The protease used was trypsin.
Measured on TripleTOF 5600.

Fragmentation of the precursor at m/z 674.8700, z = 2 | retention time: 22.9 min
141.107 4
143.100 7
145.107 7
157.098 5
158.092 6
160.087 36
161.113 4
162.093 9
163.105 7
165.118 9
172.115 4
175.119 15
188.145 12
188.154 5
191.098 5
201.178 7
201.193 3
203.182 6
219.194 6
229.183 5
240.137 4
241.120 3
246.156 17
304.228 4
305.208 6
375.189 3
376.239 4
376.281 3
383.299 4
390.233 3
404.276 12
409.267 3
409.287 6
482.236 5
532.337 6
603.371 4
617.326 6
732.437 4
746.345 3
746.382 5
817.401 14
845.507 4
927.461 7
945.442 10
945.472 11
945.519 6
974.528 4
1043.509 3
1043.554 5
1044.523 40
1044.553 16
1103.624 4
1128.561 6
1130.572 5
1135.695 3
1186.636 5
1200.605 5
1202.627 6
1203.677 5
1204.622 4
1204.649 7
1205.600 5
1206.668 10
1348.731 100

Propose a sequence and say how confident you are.
  [iTRAQ8plex]-VQAELEEAR, very strong, 99%

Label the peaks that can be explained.
158.092: y1-NH3, 175.119: y1, 246.156: y2, 376.281: a1, 404.276: b1, 532.337: b2, 603.371: b3, 617.326: y5, 746.382: y6, 817.401: y7, 845.507: b5, 927.461: y8-H2O, 945.472: y8, 974.528: b6, 1348.731: precursor

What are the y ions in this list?
y1, y2, y5, y6, y7 and y8.

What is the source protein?
Lamin-B2 (Lmnb2, P21619), residues 102 to 110.

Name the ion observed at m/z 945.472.
Peak m/z 945.472 -> y8: the last 8 residues (QAELEEAR), charge 1+.